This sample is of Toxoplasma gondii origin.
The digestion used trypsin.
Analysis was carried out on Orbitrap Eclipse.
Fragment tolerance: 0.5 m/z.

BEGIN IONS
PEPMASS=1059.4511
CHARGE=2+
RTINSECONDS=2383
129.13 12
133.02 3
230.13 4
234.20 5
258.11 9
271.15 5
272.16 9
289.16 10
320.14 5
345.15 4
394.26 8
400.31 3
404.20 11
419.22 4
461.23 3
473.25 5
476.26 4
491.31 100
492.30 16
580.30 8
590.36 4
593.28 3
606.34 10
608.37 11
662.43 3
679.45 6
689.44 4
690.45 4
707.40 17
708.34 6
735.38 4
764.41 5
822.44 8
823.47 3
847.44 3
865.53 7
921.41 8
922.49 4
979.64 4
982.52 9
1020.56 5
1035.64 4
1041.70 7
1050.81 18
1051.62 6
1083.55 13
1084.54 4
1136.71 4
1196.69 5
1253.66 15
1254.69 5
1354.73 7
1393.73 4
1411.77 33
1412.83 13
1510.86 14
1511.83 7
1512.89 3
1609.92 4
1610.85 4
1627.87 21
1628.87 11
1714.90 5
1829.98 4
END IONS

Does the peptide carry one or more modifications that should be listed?
Yes. The peptide carries the following: carbamidomethylation on C1, carbamidomethylation on C12 and carbamidomethylation on C17.

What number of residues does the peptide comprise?
The peptide has 19 residues.

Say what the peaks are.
{"y2": 234.20, "y3": 394.26, "y4": 491.31, "y5": 606.34, "y6": 735.38, "y7": 822.44, "y8": 982.52, "y9": 1083.55, "y10": 1196.69, "y11": 1253.66, "y12": 1354.73, "y13": 1411.77, "y14": 1510.86, "y16": 1714.90, "y17": 1829.98, "y18^2": 979.64, "b2": 289.16, "b3": 404.20, "b4": 461.23, "b5": 608.37, "b6": 707.40, "b7": 764.41, "b8": 865.53, "b9": 922.49, "b10": 1035.64, "b11": 1136.71, "b15": 1627.87, "y1-H2O": 129.13, "y4-H2O": 473.25, "y13-H2O": 1393.73, "b2-H2O": 271.15, "b2-NH3": 272.16, "b5-H2O": 590.36, "b6-H2O": 689.44, "b8-H2O": 847.44, "b15-H2O": 1609.92, "a1": 133.02, "a5": 580.30, "a6": 679.45, "p-H2O^2": 1050.81, "y4 M+1": 492.30, "b6 M+1": 708.34, "y7 M+1": 823.47, "y9 M+1": 1084.54, "y11 M+1": 1254.69, "y13 M+1": 1412.83, "y14 M+1": 1511.83, "b15 M+1": 1628.87}

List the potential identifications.
C[+57.0215]KDGFVGTGLTC[+57.0215]SEDPC[+57.0215]SK - firm, 99%

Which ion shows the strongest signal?
The signal at m/z 491.31 is annotated y4: the last 4 residues (PCSK), charge 1+.

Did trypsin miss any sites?
No cut occurred after K2, so the count is 1.